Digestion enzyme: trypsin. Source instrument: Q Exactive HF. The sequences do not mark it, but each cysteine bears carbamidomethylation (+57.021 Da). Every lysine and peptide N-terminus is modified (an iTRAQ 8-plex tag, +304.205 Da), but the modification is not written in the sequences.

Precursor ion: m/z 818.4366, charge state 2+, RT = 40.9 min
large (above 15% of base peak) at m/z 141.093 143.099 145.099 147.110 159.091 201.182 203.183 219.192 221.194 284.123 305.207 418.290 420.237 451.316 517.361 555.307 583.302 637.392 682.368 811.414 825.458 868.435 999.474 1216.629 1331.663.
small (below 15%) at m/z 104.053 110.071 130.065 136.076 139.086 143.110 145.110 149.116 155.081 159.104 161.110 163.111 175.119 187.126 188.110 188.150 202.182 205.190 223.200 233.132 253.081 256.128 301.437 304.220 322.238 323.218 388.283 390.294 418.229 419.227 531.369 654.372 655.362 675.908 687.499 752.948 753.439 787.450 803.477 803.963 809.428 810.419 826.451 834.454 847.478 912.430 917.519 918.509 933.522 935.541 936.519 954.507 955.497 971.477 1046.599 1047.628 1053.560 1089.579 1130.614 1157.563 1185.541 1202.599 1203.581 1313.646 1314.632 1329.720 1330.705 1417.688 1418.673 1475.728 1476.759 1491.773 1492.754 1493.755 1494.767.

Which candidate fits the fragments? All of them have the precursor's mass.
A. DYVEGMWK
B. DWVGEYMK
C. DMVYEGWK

A, i.e. DYVEGMWK. The counts of b and y ions that match are 13 for A, 4 for B and 6 for C.

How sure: confident, 99%
Assigned peaks: imm(M) 104.053, imm(Y) 136.076, imm(W) 159.091, b1 420.237, y1 451.316, a2 555.307, b2 583.302, y2 637.392, a3 654.372, b3 682.368, prec-H2O^2+ 809.428, b4 811.414, y4 825.458, b5 868.435, y5 954.507, a6 971.477, b6 999.474, y6 1053.560, a7 1157.563, b7 1185.541, y7 1216.629